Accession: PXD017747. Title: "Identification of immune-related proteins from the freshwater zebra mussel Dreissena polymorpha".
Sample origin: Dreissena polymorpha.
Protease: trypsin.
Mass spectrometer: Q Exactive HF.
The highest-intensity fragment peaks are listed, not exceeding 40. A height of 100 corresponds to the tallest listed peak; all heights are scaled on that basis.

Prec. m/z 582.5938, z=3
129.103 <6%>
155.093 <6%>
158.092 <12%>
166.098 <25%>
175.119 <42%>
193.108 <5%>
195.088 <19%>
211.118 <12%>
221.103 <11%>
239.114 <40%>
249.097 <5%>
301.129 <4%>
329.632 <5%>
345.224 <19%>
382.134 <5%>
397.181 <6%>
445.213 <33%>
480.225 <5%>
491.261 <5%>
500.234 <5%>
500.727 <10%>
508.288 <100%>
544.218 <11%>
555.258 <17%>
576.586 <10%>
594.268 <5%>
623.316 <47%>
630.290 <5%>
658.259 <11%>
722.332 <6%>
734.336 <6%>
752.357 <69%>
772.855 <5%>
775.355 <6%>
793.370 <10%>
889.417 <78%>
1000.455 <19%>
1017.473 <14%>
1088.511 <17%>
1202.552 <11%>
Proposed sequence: HTGTM(ox)NAQHEDYGIR (almost certain, 99%)
Theoretical neutral mass: 1744.7587 Da
Error: +0.5 ppm
Protein: Complement component C3 (DPMN_128616, A0A9D4H4B5)
Location: 1039-1053
Species: Dreissena polymorpha
Order taken from the database: H1-T2, G3-T4, G13-I14
Fragment annotation: y1-17 158.092, y1 175.119, a2 211.118, b2-18 221.103, b2 239.114, b6^2 329.632, y3 345.224, internal HED 382.134, b4 397.181, y7^2 445.213, y4-17 491.261, y8-18^2 500.234, y8-17^2 500.727, y4 508.288, b5 544.218, prec-18^3 576.586, y5 623.316, b6 658.259, y6 752.357, y7 889.417, y8-17 1000.455, y8 1017.473, y9 1088.511, y10 1202.552